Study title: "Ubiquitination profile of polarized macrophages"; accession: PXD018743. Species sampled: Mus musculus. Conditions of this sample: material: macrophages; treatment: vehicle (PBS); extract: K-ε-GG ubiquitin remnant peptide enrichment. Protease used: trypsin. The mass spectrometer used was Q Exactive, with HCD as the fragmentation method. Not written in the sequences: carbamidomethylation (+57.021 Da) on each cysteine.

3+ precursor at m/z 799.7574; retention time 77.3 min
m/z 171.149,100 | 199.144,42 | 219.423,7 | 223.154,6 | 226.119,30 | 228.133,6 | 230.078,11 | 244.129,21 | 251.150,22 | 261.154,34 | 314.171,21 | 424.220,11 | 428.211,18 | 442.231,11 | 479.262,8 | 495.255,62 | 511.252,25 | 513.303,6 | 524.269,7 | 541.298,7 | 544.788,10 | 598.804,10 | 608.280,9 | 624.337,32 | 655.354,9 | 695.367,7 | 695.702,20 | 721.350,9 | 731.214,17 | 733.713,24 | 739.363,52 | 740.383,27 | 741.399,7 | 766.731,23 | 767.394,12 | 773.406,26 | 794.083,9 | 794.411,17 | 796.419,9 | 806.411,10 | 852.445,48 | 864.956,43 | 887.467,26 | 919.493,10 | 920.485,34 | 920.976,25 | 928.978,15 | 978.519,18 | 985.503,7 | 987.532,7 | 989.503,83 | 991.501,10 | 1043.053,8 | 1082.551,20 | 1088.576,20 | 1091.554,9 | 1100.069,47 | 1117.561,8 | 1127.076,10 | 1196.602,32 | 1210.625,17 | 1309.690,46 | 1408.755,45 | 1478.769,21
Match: VVDNLQHLYNLVHLDLSYNK
Posterior probability: 99%
Modified residues: none; Molecular formula: C109H169N29O32; Calculated mass: 2396.2488 Da; Precursor mass error: +0.6 ppm; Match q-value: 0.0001; Source protein: Nischarin (Nisch, Q80TM9); Residues: 326-345; Taxon: Mus musculus; Neutral mass: 2396.250 Da; Order taken from the database: N19-K20
Assignments:
m/z 171.149,100 = a2 | 199.144,42 = b2 | 219.423,7 = ? | 223.154,6 = internal HL-CO | 226.119,30 = ? | 228.133,6 = internal NL | 230.078,11 = internal DN | 244.129,21 = y2-NH3 | 251.150,22 = internal HL | 261.154,34 = y2 | 314.171,21 = b3 | 424.220,11 = y3 | 428.211,18 = b4 | 442.231,11 = internal VDNL | 479.262,8 = internal HLDL | 495.255,62 = y8²⁺ | 511.252,25 = y4 | 513.303,6 = a5 | 524.269,7 = b5-NH3 | 541.298,7 = b5 | 544.788,10 = y9²⁺ | 598.804,10 = b10²⁺ | 608.280,9 = ? | 624.337,32 = y5 | 655.354,9 = b11²⁺ | 695.367,7 = y17³⁺ | 695.702,20 = ? | 721.350,9 = y6-H2O | 731.214,17 = ? | 733.713,24 = y18³⁺ | 739.363,52 = y6 | 740.383,27 = ? | 741.399,7 = ? | 766.731,23 = y19³⁺ | 767.394,12 = ? | 773.406,26 = b13²⁺ | 794.083,9 = parent-NH3³⁺ | 794.411,17 = parent-NH3³⁺ isotope | 796.419,9 = y13²⁺ | 806.411,10 = b7 | 852.445,48 = y7 | 864.956,43 = y14²⁺ | 887.467,26 = b15²⁺ | 919.493,10 = b8 | 920.485,34 = y15-NH3²⁺ | 920.976,25 = ? | 928.978,15 = y15²⁺ | 978.519,18 = b17-H2O²⁺ | 985.503,7 = ? | 987.532,7 = b17²⁺ | 989.503,83 = y8 | 991.501,10 = ? | 1043.053,8 = ? | 1082.551,20 = b9 | 1088.576,20 = y9 | 1091.554,9 = y18-NH3²⁺ | 1100.069,47 = y18²⁺ | 1117.561,8 = b19-NH3²⁺ | 1127.076,10 = ? | 1196.602,32 = b10 | 1210.625,17 = ? | 1309.690,46 = b11 | 1408.755,45 = b12 | 1478.769,21 = y12